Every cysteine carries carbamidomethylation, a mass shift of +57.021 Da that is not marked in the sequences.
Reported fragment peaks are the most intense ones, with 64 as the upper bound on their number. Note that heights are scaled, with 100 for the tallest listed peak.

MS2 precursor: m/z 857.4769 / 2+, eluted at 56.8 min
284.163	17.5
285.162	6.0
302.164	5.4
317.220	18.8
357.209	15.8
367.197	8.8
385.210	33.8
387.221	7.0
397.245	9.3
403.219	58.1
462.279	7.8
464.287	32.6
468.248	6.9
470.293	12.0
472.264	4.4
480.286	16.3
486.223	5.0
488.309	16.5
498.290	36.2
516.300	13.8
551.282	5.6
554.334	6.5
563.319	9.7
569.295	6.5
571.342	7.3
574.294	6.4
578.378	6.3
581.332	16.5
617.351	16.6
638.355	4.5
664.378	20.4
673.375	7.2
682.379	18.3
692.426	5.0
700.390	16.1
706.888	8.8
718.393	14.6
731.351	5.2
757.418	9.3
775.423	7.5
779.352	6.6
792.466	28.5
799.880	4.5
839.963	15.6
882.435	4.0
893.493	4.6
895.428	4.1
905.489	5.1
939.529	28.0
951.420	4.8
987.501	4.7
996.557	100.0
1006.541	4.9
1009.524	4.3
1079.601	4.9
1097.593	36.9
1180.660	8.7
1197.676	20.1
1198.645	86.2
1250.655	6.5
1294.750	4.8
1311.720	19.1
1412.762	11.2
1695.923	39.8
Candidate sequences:
- TSLTLTTGFTNLFLGK [99%]
PTMs: none | Elemental formula: C79H128N18O24 | Calculated mass: 1712.9349 Da | Precursor error: +2.5 ppm | Share of listed intensity explained: 63% | Backbone bonds with an ion: 9 of 15 | From protein: Outer membrane protein beta-barrel domain-containing protein (SAMN05444388_102608, A0A1M6WKS6) | Residues: 67-82 | Organism: Flavobacterium johnsoniae | Order not fixed by the main ion series: T1-L3, T10-L12, L14-K16
Interpreted peaks:
996.56  y9
1198.65  y11
403.22  b4
1097.59  y10
498.29  b5-H2O
385.21  b4-H2O
464.29  y4
792.47  y7
939.53  y8
1311.72  y12
317.22  y3
284.16  b3-H2O
617.35  b6
488.31  a5
700.39  b7-H2O
718.39  b7
516.30  b5
1412.76  y13
757.42  b8-H2O
706.89  y13++
775.42  b8
1250.66  b12
1079.60  y10-H2O

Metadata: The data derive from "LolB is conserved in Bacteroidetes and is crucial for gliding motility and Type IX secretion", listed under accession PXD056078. The sample was obtained from Flavobacterium johnsoniae. enzyme=trypsin. What were the spectra measured on? timsTOF Pro.